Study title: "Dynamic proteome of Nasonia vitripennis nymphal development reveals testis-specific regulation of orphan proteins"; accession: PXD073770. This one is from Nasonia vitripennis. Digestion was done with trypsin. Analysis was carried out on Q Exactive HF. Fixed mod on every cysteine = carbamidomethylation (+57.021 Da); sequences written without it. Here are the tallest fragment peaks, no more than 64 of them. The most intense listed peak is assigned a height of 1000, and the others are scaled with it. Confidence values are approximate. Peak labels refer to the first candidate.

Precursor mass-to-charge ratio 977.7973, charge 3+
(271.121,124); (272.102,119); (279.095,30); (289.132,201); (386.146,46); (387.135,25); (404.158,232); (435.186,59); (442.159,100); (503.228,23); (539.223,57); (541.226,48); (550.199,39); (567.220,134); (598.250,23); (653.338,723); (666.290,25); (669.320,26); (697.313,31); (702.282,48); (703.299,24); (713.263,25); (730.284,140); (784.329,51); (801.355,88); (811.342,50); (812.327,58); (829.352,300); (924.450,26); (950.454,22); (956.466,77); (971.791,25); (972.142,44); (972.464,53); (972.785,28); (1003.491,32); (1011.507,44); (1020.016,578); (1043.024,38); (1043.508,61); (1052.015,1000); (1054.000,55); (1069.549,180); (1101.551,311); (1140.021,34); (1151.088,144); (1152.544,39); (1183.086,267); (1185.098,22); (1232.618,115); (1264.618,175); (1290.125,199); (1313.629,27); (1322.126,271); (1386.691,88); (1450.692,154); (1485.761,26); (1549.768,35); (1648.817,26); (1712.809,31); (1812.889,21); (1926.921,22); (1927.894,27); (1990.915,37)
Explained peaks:
- 271.121: b2-H2O
- 272.102: b2-NH3
- 279.095: int. DY
- 289.132: b2
- 386.146: b3-H2O
- 387.135: b3-NH3
- 404.158: b3
- 442.159: int. DYY
- 539.223: a4
- 541.226: int. DYYV
- 550.199: b4-NH3
- 567.220: b4
- 653.338: y5
- 713.263: b5-NH3
- 730.284: b5
- 801.355: a6
- 811.342: b6-H2O
- 812.327: b6-NH3
- 829.352: b6
- 924.450: y15++
- 956.466: precursor-CH4SO+++
- 971.791: precursor-H2O+++
- 1003.491: y17++
- 1020.016: y18-CH4SO++
- 1043.508: y18-NH3++
- 1052.015: y18++
- 1069.549: y19-CH4SO++
- 1101.551: y19++
- 1140.021: b19++
- 1151.088: y20-CH4SO++
- 1183.086: y20++
- 1232.618: y21-CH4SO++
- 1264.618: y21++
- 1290.125: y22-CH4SO++
- 1322.126: y22++
Likeliest peptide: CKDYYVPSALQLFSTSM(ox)RDPAFYR (good, 90%)
Elemental formula: C132H195N33O39S2 | Precursor error: -1.0 ppm | Backbone bonds with an ion: 8 of 23